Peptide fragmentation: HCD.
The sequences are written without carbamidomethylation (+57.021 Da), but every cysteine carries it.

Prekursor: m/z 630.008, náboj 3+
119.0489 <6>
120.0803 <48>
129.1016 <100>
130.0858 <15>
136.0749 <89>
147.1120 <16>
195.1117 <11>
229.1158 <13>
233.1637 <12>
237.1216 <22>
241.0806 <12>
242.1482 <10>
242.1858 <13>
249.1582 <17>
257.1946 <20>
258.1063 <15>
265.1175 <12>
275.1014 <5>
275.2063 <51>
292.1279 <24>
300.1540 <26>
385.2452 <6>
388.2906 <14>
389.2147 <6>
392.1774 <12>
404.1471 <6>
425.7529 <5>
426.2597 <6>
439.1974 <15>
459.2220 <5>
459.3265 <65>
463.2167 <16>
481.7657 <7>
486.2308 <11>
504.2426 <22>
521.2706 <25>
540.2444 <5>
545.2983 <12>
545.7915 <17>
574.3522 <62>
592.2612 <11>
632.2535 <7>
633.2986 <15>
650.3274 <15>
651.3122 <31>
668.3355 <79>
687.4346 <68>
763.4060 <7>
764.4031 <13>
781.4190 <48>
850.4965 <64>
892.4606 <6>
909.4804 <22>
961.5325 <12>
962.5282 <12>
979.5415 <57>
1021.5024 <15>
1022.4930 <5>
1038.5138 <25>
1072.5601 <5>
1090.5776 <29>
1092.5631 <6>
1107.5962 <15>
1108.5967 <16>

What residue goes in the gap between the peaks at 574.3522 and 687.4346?
Peak-to-peak difference 113.0824; matches leucine or isoleucine (L/I), residue mass 113.0841.

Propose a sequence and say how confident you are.
KTYQFLQEYLDAIKK
Match probability: 99%

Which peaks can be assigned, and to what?
- 129.1016: y1-H2O
- 136.0749: immonium Y
- 668.3355: b5
- 687.4346: y6
- 459.3265: y4
- 850.4965: y7
- 574.3522: y5
- 979.5415: y8
- 275.2063: y2
- 120.0803: immonium F
- 781.4190: b6
- 651.3122: b5-NH3
- 1090.5776: y9-NH3
- 300.1540: int LDA
- 1038.5138: b8
- 521.2706: b4
- 292.1279: int YQ
- 504.2426: b4-NH3
- 909.4804: b7
- 237.1216: int TY-CO
- 257.1946: y2-H2O
- 545.7915: y9-NH3²⁺
- 463.2167: int YLDA
- 147.1120: y1
- 1108.5967: y9 13C
- 130.0858: y1-NH3
- 650.3274: b5-H2O
- 439.1974: int YQF
- 258.1063: int QE
- 1021.5024: b8-NH3
- 1107.5962: y9
- 388.2906: y3
- 229.1158: int LD
- 242.1858: int IK
- 392.1774: int YLD
- 265.1175: int TY
- 962.5282: y8-H2O 13C
- 961.5325: y8-H2O
- 545.2983: y9-H2O²⁺
- 242.1482: int LQ
- 481.7657: y8-NH3²⁺
- 763.4060: b6-H2O
- 389.2147: int QFL
- 540.2444: int TYQF
- 425.7529: y7²⁺

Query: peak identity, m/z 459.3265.
m/z 459.3265 is due to y4, that is, the last 4 residues (AIKK), charge 1+.

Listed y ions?
y1, y2, y3, y4, y5, y6, y7, y8 and y9.

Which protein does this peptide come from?
Serpin B4 (SERPINB4, P48594), residues 111 to 125.